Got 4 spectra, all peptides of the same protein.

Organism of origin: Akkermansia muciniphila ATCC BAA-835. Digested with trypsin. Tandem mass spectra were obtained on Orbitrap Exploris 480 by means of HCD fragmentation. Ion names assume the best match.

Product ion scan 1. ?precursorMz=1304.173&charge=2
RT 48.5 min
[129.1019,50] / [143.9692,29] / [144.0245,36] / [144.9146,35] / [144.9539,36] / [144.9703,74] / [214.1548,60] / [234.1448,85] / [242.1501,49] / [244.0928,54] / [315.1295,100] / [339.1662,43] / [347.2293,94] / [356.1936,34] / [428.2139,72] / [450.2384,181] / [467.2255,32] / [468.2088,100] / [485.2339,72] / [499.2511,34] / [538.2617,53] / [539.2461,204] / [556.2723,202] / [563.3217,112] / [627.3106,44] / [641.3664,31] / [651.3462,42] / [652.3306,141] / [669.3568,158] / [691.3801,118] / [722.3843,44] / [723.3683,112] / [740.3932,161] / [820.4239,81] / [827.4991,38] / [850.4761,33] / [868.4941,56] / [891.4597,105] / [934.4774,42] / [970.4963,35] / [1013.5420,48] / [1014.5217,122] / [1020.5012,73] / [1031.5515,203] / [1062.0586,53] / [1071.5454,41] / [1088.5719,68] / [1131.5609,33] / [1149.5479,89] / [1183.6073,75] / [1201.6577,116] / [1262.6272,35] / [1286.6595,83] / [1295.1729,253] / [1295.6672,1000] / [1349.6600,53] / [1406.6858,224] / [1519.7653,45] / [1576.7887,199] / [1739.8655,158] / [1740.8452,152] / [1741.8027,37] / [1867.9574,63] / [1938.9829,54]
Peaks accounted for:
234.1448 y2 +SK
347.2293 y3 +L
450.2384 y4 +C
563.3217 y5 +L
691.3801 y6 +Q
820.4239 y7 +E
891.4597 y8 +A
1020.5012 y9 +E
1149.5479 y10 +E
1262.6272 y11 +I
1349.6600 y12 +S
1406.6858 y13 +G
1519.7653 y14 +I
1576.7887 y15 +G
1739.8655 y16 +Y
1867.9574 y17 +K
934.4774 y17^2+
1938.9829 y18 +A
1062.0586 y20^2+ +AL
1183.6073 y22^2+ +NE
242.1501 b2 +QI
356.1936 b3 +N
485.2339 b4 +E
556.2723 b5 +A
669.3568 b6 +L
740.3932 b7 +A
868.4941 b8 +K
1031.5515 b9 +Y
1088.5719 b10 +G
1201.6577 b11 +I
129.1019 y1-H2O
339.1662 b3-NH3
467.2255 b4-H2O
468.2088 b4-NH3
538.2617 b5-H2O
539.2461 b5-NH3
651.3462 b6-H2O
652.3306 b6-NH3
722.3843 b7-H2O
723.3683 b7-NH3
850.4761 b8-H2O
1013.5420 b9-H2O
1014.5217 b9-NH3
1071.5454 b10-NH3
214.1548 a2
641.3664 a6
1295.1729 precursor-H2O^2+
1295.6672 precursor-NH3^2+
244.0928 internal NE
315.1295 internal NEA
428.2139 internal INEA
What it could be:
  QINEALAKYGIGSIEEAEQLCLSK (prob. 0.99)

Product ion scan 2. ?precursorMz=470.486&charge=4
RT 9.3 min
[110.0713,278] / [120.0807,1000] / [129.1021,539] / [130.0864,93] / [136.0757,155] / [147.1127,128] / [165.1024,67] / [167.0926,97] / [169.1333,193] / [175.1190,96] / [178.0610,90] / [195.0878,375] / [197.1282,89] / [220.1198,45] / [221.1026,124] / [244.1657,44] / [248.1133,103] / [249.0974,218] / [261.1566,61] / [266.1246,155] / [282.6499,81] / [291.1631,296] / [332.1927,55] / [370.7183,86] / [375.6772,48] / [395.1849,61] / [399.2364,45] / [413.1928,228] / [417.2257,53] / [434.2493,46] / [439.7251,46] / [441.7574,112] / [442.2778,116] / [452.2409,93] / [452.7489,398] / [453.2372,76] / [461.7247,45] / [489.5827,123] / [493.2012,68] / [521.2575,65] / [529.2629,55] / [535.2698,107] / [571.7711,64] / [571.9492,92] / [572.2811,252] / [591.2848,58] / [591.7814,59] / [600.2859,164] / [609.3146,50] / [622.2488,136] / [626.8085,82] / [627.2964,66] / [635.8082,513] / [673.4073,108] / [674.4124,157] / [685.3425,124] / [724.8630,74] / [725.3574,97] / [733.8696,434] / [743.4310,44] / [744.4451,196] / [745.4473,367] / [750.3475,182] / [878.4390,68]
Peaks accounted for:
147.1127 y1 +K
493.2012 y4 +CNE
622.2488 y5 +E
750.3475 y6 +K
375.6772 y6^2+
878.4390 y7 +K
439.7251 y7^2+
521.2575 y8^2+ +Y
571.7711 y9^2+ +T
600.2859 y10^2+ +G
635.8082 y11^2+ +A
685.3425 y12^2+ +V
733.8696 y13^2+ +P
489.5827 y13^3+
413.1928 b3 +FQH
609.3146 b5 +PV
129.1021 y1-H2O
130.0864 y1-NH3
591.2848 y10-H2O^2+
591.7814 y10-NH3^2+
626.8085 y11-H2O^2+
627.2964 y11-NH3^2+
724.8630 y13-H2O^2+
725.3574 y13-NH3^2+
395.1849 b3-H2O
169.1333 internal PV-CO
197.1282 internal PV
266.1246 internal QH
110.0713 imm(H)
120.0807 imm(F)
136.0757 imm(Y)
What it could be:
  FQHPVAGTYKKECNEK (prob. 0.99)

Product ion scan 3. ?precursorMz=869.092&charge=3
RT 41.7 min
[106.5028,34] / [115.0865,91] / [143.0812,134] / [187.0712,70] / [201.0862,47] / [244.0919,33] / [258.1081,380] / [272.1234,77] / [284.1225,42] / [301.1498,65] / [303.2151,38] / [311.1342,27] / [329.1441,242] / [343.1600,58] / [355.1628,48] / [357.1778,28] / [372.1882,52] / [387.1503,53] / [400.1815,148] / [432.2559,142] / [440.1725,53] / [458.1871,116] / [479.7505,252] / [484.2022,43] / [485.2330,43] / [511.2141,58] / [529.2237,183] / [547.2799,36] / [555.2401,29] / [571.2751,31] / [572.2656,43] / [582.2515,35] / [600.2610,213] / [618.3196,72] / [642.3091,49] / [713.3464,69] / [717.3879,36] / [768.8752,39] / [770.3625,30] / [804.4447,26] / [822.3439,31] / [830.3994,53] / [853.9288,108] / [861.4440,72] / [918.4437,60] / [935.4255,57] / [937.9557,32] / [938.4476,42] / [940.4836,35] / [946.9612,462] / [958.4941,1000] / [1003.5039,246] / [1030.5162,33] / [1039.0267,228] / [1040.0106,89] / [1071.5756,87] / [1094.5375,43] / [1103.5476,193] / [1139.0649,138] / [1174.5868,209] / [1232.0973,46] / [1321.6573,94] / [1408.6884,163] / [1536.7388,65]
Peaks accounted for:
303.2151 y2 +RK
432.2559 y3 +E
547.2799 y4 +D
618.3196 y5 +A
717.3879 y6 +V
861.4440 y8 +GS
958.4941 y9 +P
479.7505 y9^2+
1071.5756 y10 +I
1174.5868 y11 +C
1321.6573 y12 +F
1408.6884 y13 +S
1536.7388 y14 +Q
768.8752 y14^2+
853.9288 y16^2+ +GL
918.4437 y17^2+ +E
946.9612 y18^2+ +G
1003.5039 y19^2+ +I
1039.0267 y20^2+ +A
1103.5476 y21^2+ +E
1139.0649 y22^2+ +A
1232.0973 y24^2+ +DA
143.0812 b2 +AA
258.1081 b3 +D
329.1441 b4 +A
400.1815 b5 +A
529.2237 b6 +E
600.2610 b7 +A
713.3464 b8 +I
770.3625 b9 +G
301.1498 y5-NH3^2+
940.4836 y9-H2O
937.9557 y18-H2O^2+
938.4476 y18-NH3^2+
1030.5162 y20-NH3^2+
1094.5375 y21-H2O^2+
311.1342 b4-H2O
511.2141 b6-H2O
582.2515 b7-H2O
115.0865 a2
372.1882 a5
572.2656 a7
187.0712 internal AD
201.0862 internal AE
244.0919 internal GEG
272.1234 internal AAE
343.1600 internal AAEA
357.1778 internal IGEG
387.1503 internal DAAE
What it could be:
  AADAAEAIGEGLQSFCIPGSVADERK (prob. 0.99)

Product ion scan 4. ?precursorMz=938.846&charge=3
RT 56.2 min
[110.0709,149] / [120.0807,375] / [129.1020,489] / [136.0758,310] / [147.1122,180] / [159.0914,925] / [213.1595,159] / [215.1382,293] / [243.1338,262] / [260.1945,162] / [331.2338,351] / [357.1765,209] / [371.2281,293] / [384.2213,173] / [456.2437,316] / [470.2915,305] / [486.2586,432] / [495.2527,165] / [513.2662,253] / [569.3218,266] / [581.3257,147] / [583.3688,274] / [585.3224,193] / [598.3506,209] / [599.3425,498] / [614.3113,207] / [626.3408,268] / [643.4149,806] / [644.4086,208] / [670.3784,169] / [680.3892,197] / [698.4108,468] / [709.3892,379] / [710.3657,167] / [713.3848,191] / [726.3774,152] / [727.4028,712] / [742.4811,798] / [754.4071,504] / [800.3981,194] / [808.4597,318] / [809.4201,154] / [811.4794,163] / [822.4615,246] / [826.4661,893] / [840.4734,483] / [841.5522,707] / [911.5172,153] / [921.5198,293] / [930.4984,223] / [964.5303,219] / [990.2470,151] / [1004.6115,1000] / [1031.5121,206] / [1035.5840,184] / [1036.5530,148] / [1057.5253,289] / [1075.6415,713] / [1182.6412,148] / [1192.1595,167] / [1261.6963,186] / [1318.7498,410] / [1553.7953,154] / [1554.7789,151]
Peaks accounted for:
147.1122 y1 +K
260.1945 y2 +I
331.2338 y3 +A
643.4149 y7
742.4811 y8 +V
841.5522 y9 +V
1004.6115 y10 +Y
1075.6415 y11 +A
1318.7498 y13 +GW
243.1338 b2 +EI
456.2437 b4 +VN
513.2662 b5 +G
754.4071 b7 +IQ
1035.5840 b10 +PIA
1182.6412 b11 +F
1553.7953 b15
129.1020 y1-H2O
495.2527 b5-H2O
215.1382 a2
213.1595 internal IV
384.2213 internal IVNG
120.0807 imm(F)
136.0758 imm(Y)
159.0914 imm(W)
What it could be:
  EIVNGIQPIAFENAGWAYVVGAAIAIK (prob. 0.99)

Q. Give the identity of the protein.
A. GGGtGRT protein (Amuc_1903, B2UNK1).

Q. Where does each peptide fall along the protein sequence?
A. QINEALAKYGIGSIEEAEQLCLSK (13-36), EIVNGIQPIAFENAGWAYVVGAAIAIK (42-68), AADAAEAIGEGLQSFCIPGSVADERK (74-99), FQHPVAGTYKKECNEK (234-249).

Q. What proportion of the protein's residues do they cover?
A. 93 of 335 residues covered (28%).